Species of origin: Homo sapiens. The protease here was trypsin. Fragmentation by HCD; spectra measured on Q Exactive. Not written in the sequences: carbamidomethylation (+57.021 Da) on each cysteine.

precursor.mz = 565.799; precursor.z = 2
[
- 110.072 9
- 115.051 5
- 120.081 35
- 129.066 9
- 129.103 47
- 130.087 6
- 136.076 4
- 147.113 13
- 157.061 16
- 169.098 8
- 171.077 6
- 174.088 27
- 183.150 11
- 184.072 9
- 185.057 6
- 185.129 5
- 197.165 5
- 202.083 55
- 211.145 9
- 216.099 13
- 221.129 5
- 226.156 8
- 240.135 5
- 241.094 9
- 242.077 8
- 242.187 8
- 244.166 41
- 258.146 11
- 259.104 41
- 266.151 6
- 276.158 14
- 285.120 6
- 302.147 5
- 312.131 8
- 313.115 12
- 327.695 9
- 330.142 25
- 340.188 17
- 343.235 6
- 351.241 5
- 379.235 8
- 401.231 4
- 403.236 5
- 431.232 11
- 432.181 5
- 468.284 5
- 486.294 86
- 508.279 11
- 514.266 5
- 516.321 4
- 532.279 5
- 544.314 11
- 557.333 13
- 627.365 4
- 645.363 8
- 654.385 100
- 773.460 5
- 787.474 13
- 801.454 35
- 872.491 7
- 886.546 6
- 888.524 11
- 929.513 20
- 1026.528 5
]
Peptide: NSGAFPAPIEK (prob. 99%)
Modifications: none
Formula: C51H79N13O16
Share of listed intensity explained: 75%
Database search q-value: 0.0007
Neutral mass: 1129.583 Da
Order not shown by the fragments: N1-S2, P8-I9
Interpreted peaks:
147.113	y1
276.158	y2
486.294	y4
557.333	y5
654.385	y6
327.695	y6 2+
801.454	y7
401.231	y7 2+
872.491	y8
929.513	y9
202.083	b2
259.104	b3
330.142	b4
129.103	y1-H2O
130.087	y1-NH3
258.146	y2-H2O
468.284	y4-H2O
184.072	b2-H2O
185.057	b2-NH3
241.094	b3-H2O
242.077	b3-NH3
312.131	b4-H2O
313.115	b4-NH3
174.088	a2
302.147	a4
129.066	GA internal
169.098	PA internal
183.150	PI-CO internal
211.145	PI internal
216.099	SGA internal
266.151	PAP internal
340.188	PIE internal
379.235	PAPI internal
508.279	PAPIE internal
120.081	Imm-F